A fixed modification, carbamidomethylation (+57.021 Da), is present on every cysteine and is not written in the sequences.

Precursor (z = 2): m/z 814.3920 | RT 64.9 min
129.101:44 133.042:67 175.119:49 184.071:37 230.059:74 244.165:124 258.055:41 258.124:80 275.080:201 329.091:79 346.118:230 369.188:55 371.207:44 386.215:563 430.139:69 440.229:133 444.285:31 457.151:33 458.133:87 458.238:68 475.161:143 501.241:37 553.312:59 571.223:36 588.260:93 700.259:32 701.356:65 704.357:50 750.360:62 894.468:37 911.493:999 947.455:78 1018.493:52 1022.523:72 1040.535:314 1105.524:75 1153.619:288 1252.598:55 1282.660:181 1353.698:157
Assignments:
y1 +R 175.119
y3 +PN 386.215
y4 +D 501.241
y6 +LS 701.356
y8 +PL 911.493
y9 +E 1040.535
y10 +L 1153.619
y11 +E 1282.660
y12 +A 1353.698
b2 +CN 275.080
b3 +A 346.118
b4 +E 475.161
y3-NH3 369.188
y8-NH3 894.468
y9-H2O 1022.523
b2-NH3 258.055
b3-NH3 329.091
b4-H2O 457.151
b4-NH3 458.133
b5-NH3 571.223
b6-NH3 700.259
a1 133.042
Interpretation: CNAELEPLLSDPNR (prob. 0.99)
Monoisotopic mass: 1626.7672 Da; Precursor mass error: +1.4 ppm; Intensity explained: 75%; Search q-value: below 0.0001; Source protein: Coatomer subunit gamma (TGME49_273370, A0A125YNC3); Residues: 380-393; Measured neutral mass: 1626.769 Da

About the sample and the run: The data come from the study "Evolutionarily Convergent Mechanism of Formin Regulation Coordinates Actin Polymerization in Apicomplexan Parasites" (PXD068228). Species sampled: Toxoplasma gondii ME49. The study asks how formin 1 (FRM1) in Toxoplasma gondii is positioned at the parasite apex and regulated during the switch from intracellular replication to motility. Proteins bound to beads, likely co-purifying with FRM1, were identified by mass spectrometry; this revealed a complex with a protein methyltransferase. Protein cleavage by trypsin. The data come from Orbitrap Eclipse.